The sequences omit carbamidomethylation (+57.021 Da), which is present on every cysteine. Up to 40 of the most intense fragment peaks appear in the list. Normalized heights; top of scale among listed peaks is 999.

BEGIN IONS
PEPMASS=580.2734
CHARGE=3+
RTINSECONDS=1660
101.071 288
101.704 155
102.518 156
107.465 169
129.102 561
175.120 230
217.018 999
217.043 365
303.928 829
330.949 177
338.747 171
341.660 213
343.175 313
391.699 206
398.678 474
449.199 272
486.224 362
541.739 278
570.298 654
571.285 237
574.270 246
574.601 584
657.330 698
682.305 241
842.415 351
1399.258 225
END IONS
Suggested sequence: SRWDHNTGQSPSNPR - 90%
Modifications: none; Formula: C71H107N27O25; Calculated monoisotopic mass: 1737.7931 Da; Mass error: +3.0 ppm; Observed mass: 1737.798 Da; Order not shown by the fragments: S1-H5, G8-Q9, P11-P14
Fragment annotation:
immonium Q 101.071
y1 175.120
b5++ 341.660
b6++ 398.678
b7++ 449.199
b9++ 541.739
y5 570.298
precursor-H2O+++ 574.270
precursor-NH3+++ 574.601
y6 657.330
b5 682.305
y8 842.415

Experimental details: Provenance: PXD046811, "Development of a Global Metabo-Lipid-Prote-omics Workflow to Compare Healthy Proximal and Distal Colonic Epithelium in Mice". Species: Mus musculus. Sample conditions: genotype: wild type; health: healthy. enzyme=trypsin. The instrument in this experiment was Q Exactive HF-X; ions were fragmented by HCD.